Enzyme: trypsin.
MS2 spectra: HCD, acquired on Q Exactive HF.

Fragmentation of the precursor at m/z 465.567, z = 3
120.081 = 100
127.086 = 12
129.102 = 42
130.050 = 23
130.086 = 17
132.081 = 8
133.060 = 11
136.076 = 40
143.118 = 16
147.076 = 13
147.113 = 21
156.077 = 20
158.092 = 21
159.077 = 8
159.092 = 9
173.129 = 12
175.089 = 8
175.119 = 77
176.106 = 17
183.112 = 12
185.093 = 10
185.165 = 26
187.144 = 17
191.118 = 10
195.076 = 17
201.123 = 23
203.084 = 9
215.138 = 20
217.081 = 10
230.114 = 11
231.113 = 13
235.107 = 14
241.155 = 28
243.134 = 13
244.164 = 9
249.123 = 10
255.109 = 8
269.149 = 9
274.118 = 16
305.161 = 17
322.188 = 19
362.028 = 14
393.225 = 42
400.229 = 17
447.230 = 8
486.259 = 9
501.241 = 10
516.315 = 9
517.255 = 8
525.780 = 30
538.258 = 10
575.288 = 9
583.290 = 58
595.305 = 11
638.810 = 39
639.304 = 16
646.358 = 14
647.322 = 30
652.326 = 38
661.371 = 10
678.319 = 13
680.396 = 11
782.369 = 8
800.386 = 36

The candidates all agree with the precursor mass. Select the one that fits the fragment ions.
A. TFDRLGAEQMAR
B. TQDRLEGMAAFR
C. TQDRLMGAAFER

B (TQDRLEGMAAFR).

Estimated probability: 0.99
Fragment ions:
120.081,immonium F
175.119,y1
583.290,y10++
393.225,y3
638.810,y11-NH3++
652.326,y6
800.386,b7
525.780,y9++
647.322,y11++
158.092,y1-NH3
215.138,LE-CO internal
322.188,y2
305.161,y2-NH3
243.134,LE internal
595.305,y5
230.114,b2
501.241,b4
203.084,MA internal
175.089,MA-CO internal
447.230,y4-NH3